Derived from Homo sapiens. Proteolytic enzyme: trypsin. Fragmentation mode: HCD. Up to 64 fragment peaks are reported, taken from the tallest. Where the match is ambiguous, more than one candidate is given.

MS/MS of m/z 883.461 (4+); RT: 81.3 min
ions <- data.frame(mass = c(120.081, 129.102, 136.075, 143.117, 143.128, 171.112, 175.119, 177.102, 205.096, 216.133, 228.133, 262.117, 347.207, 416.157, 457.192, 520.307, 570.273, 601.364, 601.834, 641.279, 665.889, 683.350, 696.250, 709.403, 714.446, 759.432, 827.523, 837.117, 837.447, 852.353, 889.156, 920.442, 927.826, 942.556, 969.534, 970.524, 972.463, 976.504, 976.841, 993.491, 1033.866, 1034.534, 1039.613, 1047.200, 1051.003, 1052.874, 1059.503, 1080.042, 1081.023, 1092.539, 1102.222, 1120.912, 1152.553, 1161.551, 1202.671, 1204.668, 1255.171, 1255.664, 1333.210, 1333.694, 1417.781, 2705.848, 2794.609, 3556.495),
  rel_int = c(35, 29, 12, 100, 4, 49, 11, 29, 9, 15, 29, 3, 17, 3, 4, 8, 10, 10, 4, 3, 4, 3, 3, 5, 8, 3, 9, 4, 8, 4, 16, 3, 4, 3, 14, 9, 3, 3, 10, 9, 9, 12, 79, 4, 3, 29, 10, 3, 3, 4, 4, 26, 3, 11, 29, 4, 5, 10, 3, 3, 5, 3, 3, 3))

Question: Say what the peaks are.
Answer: [(143.117, "a2"), (1039.613, "y9"), (171.112, "b2"), (120.081, "imm F"), (177.102, "int(GF-CO)"), (1202.671, "y10"), (228.133, "b3"), (1052.874, "y29+++"), (1120.912, "y31+++"), (889.156, "y24+++"), (216.133, "int(SK)"), (136.075, "imm Y"), (175.119, "y1"), (1255.664, "y22++ isotope"), (601.364, "y5"), (827.523, "y7"), (1033.866, "y28+++"), (205.096, "int(GF)"), (837.447, "y22+++ isotope"), (520.307, "y9++"), (714.446, "y6"), (709.403, "y12++"), (1417.781, "y12"), (1255.171, "y22++"), (665.889, "y11++"), (837.117, "y22+++"), (601.834, "y10++"), (641.279, "int(PEGLED)"), (1333.210, "y24++"), (942.556, "y8"), (976.504, "y26+++"), (262.117, "int(GFG)")]

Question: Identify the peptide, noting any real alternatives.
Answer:
  AVGFGGDFDGVPRVPEGLEDVSKYPDLIAELLR	99%

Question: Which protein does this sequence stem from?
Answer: Dipeptidase 1 (DPEP1, P16444), residues 298 to 330.

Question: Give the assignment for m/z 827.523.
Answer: You are looking at y7 at m/z 827.523, which corresponds to the last 7 residues (LIAELLR), charge 1+.